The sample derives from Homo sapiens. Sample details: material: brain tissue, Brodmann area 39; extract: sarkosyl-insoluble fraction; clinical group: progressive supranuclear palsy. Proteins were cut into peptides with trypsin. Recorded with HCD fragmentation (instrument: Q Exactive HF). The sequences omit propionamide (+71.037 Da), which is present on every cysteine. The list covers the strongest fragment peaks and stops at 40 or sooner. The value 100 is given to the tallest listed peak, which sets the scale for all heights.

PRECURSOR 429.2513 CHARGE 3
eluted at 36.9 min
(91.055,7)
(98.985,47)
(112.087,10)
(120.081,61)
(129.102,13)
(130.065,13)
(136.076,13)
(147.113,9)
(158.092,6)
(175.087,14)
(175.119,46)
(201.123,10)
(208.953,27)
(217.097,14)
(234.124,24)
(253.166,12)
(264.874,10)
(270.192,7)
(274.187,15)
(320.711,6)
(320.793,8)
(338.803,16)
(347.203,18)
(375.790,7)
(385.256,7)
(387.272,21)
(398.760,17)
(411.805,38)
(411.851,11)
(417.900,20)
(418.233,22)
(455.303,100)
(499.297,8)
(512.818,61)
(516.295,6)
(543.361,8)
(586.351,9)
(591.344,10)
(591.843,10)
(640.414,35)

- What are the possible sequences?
  NFDLRPGVIVR, firm, 99%

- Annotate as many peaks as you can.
  112.087 is immonium R-NH3; 120.081 is immonium F; 158.092 is y1-NH3; 175.119 is y1; 234.124 is a2; 270.192 is LR internal; 274.187 is y2; 320.711 is y6++; 387.272 is y3; 398.760 is y7++; 455.303 is y8++; 512.818 is y9++; 543.361 is y5; 586.351 is y10++; 640.414 is y6

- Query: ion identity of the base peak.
  m/z 455.303, ion y8++, the last 8 residues (LRPGVIVR), charge 2+.

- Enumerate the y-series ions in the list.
  y1, y2, y3, y5, y6, y7, y8, y9 and y10.